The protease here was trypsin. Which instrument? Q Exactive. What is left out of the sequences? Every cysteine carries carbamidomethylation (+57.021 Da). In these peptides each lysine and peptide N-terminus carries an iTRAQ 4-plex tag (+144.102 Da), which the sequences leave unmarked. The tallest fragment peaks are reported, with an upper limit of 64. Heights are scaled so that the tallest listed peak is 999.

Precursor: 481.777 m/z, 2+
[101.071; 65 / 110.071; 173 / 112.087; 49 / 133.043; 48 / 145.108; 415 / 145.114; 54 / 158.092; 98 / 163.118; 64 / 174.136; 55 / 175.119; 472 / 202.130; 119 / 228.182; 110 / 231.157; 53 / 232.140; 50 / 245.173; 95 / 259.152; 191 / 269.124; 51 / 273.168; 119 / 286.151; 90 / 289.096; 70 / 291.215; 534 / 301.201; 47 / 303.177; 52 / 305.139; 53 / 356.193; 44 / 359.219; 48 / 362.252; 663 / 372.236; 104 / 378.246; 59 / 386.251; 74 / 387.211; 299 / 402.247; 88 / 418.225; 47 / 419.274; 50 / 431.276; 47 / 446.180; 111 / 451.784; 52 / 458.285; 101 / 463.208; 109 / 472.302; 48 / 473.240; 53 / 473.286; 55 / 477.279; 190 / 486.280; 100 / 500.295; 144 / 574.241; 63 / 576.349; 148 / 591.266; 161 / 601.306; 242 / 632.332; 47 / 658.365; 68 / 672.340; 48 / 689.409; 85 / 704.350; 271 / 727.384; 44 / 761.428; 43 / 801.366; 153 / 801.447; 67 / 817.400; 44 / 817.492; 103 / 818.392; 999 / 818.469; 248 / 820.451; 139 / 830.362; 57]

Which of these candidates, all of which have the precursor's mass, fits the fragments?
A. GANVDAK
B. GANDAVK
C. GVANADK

A fits best.

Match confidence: 99%
Fragment annotation: 145.108 (intact tag), 174.136 (a1), 202.130 (b1), 245.173 (a2), 273.168 (b2), 291.215 (y1), 359.219 (a3), 362.252 (y2), 387.211 (b3), 458.285 (a4), 477.279 (y3), 486.280 (b4), 576.349 (y4), 601.306 (b5), 672.340 (b6), 761.428 (y6)